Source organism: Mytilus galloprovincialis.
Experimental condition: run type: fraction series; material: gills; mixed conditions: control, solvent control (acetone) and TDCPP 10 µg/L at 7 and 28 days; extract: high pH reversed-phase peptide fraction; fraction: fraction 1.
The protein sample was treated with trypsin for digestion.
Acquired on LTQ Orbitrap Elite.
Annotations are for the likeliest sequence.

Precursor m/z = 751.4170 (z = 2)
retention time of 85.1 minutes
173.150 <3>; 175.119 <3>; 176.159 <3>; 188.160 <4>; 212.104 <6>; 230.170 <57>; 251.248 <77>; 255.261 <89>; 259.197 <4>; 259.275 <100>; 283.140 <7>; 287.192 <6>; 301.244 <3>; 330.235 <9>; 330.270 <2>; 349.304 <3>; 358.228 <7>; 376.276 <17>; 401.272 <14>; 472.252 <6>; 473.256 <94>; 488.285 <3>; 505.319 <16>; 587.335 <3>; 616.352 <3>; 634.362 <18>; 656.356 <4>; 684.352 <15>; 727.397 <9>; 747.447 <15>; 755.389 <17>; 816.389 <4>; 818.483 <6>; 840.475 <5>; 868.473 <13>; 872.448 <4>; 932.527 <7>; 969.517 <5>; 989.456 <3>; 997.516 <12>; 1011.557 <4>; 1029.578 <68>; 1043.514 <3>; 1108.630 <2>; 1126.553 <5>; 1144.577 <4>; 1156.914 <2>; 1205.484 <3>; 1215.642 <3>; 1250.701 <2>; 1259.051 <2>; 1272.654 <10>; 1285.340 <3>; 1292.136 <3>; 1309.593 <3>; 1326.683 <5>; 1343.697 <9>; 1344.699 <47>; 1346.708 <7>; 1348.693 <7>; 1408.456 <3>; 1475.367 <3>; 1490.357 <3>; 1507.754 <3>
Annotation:
m/z 376.276: y1
m/z 505.319: y2
m/z 634.362: y3
m/z 747.447: y4
m/z 818.483: y5
m/z 932.527: y6
m/z 1029.578: y7
m/z 1215.642: y9
m/z 287.192: b1
m/z 358.228: b2
m/z 473.256: b3
m/z 684.352: b5
m/z 755.389: b6
m/z 868.473: b7
m/z 997.516: b8
m/z 1126.553: b9
m/z 616.352: y3-H2O
m/z 259.197: a1
m/z 330.235: a2
m/z 656.356: a5
m/z 727.397: a6
m/z 840.475: a7
m/z 969.517: a8
m/z 283.140: int PNA
m/z 230.170: whole tag
First choice: (tmt)-GADPNALEEK(tmt)
Reliability: 0.99
Elemental formula: C59[13C]8H110N14[15N]2O22 | Calculated mass: 1500.8190 Da | Mass error: +0.3 ppm | Share of listed intensity explained: 48% | Backbone bonds with an ion: 9 of 9 | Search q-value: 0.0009